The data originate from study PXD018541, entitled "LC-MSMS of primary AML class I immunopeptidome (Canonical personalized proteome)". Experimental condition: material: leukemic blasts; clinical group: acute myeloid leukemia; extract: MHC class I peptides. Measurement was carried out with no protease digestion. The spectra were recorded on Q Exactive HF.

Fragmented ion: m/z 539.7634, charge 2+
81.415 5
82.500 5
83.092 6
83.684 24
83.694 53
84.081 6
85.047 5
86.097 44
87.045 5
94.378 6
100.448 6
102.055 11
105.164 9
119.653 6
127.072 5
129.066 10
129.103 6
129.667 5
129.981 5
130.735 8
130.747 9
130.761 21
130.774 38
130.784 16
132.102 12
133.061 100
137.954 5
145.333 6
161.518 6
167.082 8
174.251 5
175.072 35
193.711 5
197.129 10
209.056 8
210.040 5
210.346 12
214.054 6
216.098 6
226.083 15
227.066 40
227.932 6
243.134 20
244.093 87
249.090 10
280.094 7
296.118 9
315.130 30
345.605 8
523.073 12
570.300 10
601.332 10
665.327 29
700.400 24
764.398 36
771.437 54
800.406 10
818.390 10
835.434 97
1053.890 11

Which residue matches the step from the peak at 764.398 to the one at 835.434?
Measured gap 71.036 versus residue mass 71.037: a match to alanine (A).

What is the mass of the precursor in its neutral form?
The calculation (m/z − 1.00728) × 2 returns 1077.512 Da.

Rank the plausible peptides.
DQAVRTM[+15.9949]EI
Confidence in the match: 99%

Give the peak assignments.
immonium L/I at 86.10, immonium E at 102.06, y1 at 132.10, a2 at 216.10, b2-H2O at 226.08, b2-NH3 at 227.07, y2-H2O at 243.13, b2 at 244.09, int. TM[+15.9949] at 249.09, b3 at 315.13, b5 at 570.30, y5-CH4SO at 601.33, y5 at 665.33, y6-CH4SO at 700.40, y6 at 764.40, y7-CH4SO at 771.44, b7 at 818.39, y7 at 835.43